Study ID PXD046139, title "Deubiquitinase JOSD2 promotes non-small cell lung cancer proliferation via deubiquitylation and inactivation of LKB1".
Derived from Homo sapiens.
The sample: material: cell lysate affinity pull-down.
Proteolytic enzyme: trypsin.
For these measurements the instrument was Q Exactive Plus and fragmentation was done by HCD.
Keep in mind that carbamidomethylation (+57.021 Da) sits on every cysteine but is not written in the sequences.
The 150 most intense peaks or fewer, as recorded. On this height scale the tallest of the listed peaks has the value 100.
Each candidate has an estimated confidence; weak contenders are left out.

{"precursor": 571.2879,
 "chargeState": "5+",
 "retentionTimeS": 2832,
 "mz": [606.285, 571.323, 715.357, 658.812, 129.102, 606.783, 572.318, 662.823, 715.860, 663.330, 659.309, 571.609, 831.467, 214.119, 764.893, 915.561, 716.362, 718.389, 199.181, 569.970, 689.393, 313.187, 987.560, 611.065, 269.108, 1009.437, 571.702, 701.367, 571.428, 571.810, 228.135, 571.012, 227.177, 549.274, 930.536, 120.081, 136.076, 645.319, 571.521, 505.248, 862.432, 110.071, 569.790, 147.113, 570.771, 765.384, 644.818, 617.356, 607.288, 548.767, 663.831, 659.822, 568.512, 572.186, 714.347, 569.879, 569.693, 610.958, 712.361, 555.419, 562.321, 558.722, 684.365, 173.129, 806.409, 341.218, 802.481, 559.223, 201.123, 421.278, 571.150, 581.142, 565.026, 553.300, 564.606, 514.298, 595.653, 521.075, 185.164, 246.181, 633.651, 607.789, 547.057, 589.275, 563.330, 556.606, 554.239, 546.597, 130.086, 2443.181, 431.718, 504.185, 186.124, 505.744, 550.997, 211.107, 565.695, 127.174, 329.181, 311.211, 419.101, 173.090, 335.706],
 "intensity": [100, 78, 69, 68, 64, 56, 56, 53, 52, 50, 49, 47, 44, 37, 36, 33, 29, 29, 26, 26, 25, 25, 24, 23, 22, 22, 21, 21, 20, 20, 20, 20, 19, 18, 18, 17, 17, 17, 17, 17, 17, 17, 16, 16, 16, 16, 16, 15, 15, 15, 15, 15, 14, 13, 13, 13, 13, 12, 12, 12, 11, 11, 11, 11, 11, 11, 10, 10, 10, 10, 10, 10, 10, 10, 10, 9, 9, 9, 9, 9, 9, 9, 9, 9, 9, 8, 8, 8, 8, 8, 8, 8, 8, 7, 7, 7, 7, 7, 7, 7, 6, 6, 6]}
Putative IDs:
- MHEQQFAHPPLLVLN(deam)SFGPHGMHVK | good, 85%
Error: -0.7 ppm
Share of listed intensity explained: 42%
Source protein: Suppressor of SWI4 1 homolog (PPAN, Q9NQ55)
Residues: 130-154
Organism: Homo sapiens
Observed mass: 2851.403 Da
Residues the ladder does not order: M1-H2, E3-H8, P9-L11, G18-H23
Ions assigned:
m/z 147.11: y1
m/z 246.18: y2
m/z 862.43: y8
m/z 431.72: y8(2+)
m/z 505.25: y9(2+)
m/z 548.77: y10(2+)
m/z 606.29: y11(2+)
m/z 662.82: y12(2+)
m/z 712.36: y13(2+)
m/z 269.11: b2
m/z 1009.44: b8
m/z 658.81: b11(2+)
m/z 715.36: b12(2+)
m/z 764.89: b13(2+)
m/z 129.10: y1-H2O
m/z 130.09: y1-NH3
m/z 421.28: internal-PPLL
m/z 659.31: internal-PHGMHV
m/z 110.07: immonium H
m/z 120.08: immonium F
m/z 505.74: y9(2+) 13C
m/z 549.27: y10(2+) 13C
m/z 606.78: y11(2+) 13C
m/z 607.29: y11(2+) 13C2
m/z 607.79: y11(2+) 13C3
m/z 663.33: y12(2+) 13C
m/z 663.83: y12(2+) 13C2
m/z 715.86: b12(2+) 13C
m/z 716.36: b12(2+) 13C2